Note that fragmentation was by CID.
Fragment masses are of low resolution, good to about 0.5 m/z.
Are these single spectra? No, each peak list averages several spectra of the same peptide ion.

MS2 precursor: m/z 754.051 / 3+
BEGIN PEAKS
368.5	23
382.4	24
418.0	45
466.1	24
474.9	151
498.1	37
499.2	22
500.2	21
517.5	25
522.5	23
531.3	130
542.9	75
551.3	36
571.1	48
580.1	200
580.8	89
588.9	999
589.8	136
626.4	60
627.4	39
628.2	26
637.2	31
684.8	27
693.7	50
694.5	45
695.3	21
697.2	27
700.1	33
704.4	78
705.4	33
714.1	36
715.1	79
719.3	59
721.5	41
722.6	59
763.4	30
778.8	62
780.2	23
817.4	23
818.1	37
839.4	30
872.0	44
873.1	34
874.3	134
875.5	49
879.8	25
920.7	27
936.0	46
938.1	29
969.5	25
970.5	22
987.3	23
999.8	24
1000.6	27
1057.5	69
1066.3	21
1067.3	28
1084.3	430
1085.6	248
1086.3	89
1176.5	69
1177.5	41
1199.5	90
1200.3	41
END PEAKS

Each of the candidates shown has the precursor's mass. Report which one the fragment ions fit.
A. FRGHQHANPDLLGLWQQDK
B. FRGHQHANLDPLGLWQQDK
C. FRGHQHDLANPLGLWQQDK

FRGHQHANLDPLGLWQQDK, option B.

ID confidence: 0.99
Peak assignments:
588.9	b10^2
1084.3	y9
580.1	b10-H2O^2 or b10-NH3^2
474.9	b8^2
874.3	y7
531.3	b9^2
1199.5	y10
704.4	y5
542.9	y9^2
1176.5	b10
936.0	b16^2
872.0	b15^2
1177.5	b10 iso1
1200.3	y10 iso1
498.1	b4
705.4	y5 iso1
763.4	b6